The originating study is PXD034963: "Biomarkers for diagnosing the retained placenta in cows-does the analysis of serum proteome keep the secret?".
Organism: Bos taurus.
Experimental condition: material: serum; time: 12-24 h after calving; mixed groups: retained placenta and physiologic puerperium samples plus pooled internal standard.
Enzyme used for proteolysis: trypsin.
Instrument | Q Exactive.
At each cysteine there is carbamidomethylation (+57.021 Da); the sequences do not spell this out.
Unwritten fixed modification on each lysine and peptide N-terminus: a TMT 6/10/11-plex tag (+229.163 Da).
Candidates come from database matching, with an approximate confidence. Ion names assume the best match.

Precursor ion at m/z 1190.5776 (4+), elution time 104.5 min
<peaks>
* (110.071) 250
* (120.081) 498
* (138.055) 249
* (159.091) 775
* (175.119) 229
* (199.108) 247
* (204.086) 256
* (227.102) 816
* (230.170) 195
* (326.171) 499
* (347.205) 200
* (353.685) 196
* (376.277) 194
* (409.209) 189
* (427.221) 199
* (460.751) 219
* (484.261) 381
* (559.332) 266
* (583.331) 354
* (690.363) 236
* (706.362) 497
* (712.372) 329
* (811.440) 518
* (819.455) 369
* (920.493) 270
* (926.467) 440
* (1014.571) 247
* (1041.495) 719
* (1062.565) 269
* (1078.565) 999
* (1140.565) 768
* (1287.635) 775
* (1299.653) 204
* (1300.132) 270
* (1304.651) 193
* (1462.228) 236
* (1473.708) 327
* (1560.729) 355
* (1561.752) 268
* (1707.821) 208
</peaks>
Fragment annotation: 175.119: y1 +R, 347.205: y3 +TA, 484.261: y4 +H, 583.331: y5 +V, 712.372: y6 +E, 811.440: y7 +V, 926.467: y8 +D, 1041.495: y9 +D, 1140.565: y10 +V, 1287.635: y11 +F, 1473.708: y12 +W, 1560.729: y13 +S, 1707.821: y14 +F, 559.332: b3 +DTL, 706.362: b4 +M[Oxidation], 819.455: b5 +I, 920.493: b6 +T, 1078.565: b8 +GT, 1304.651: b10 +PE, 1300.132: b22++, 1014.571: b8-CH4SO, 199.108: internal TP, 227.102: internal PE, 326.171: internal PEV, 427.221: internal TPEV, 110.071: imm H, 120.081: imm F, 159.091: imm W, 230.170: cleaved tag
Rank 1: DTLM[Oxidation]ITGTPEVTCVVVN[Deamidated]VGHDNPEVQFSWFVDDVEVHTAR
P(correct): 50%
Alternatives: DTLM[Oxidation]ITGTPEVTCVVVNVGHDN[Deamidated]PEVQFSWFVDDVEVHTAR 35%; DTLM[Oxidation]ITGTPEVTCVVVNVGHDNPEVQFSWFVDDVEVHTAR selected as M+1 10%
Measured neutral mass: 4758.281 Da